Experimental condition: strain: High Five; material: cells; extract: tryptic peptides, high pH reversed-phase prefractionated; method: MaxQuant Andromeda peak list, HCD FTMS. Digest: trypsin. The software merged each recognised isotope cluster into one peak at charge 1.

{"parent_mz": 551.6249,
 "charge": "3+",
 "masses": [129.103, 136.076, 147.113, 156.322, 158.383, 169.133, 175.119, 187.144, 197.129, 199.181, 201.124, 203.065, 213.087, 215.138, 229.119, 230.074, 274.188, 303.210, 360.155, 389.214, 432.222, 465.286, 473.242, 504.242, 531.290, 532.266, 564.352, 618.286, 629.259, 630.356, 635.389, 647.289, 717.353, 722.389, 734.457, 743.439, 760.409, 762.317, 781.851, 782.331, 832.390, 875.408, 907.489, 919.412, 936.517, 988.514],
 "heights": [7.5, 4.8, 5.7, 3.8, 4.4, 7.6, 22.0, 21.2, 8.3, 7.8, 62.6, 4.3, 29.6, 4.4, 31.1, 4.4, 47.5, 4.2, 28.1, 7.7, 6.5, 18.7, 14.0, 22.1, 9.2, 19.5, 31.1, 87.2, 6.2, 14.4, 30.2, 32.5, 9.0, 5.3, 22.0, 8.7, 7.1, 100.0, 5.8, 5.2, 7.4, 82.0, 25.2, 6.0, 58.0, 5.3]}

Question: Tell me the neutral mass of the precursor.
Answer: With 1.00728 as the proton mass, (m/z − 1.00728) × 3 = 1651.853 Da.

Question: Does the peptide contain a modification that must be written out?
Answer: No modification to report.

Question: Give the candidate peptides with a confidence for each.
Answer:
#1 TLLHVAVSDVNDDVR - almost certain, 99%

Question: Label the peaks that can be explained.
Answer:
y1 +R	175.119
y2 +V	274.188
y3 +D	389.214
y4 +D	504.242
y5 +N	618.286
y6 +V	717.353
y8 +SD	919.412
b2 +TL	215.138
b4 +LH	465.286
b5 +V	564.352
b6 +A	635.389
b7 +V	734.457
b9 +SD	936.517
b2-H2O	197.129
a2	187.144
internal-SD	203.065

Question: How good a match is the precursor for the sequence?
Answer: Expected m/z 551.6249; deviation 0.0 ppm.

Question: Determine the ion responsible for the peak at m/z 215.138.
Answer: The identity of the m/z 215.138 peak is b2: the first 2 residues (TL), charge 1+.